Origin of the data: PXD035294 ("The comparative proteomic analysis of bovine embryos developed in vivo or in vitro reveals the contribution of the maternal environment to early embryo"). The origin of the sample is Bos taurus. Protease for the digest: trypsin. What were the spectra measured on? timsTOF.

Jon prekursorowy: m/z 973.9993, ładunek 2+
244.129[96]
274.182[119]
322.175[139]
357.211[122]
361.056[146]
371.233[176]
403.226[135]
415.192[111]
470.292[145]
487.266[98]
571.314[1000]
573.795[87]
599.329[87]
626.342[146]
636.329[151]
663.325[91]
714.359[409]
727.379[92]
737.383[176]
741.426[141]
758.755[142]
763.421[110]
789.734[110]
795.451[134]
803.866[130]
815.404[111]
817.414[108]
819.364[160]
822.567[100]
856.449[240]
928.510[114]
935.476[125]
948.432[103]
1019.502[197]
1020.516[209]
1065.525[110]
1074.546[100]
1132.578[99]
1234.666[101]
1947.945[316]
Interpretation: SGLLVEDTLYDGLPAEVR
Match probability: 99%
Lower-ranked matches: -
Molecular formula: C86H139N21O30
Calculated mass: 1945.9997 Da
Residues whose order the peaks leave open: S1-L4, G12-L13, P14-A15, V17-R18
Fragment matches:
571.31,y(5)
714.36,b(7)
856.45,y(8)
1019.50,y(9)
371.23,b(4)
470.29,b(5)
741.43,y(7)
403.23,y(3)
274.18,y(2)
928.51,b(9)
815.40,b(8)
1132.58,y(10)
599.33,b(6)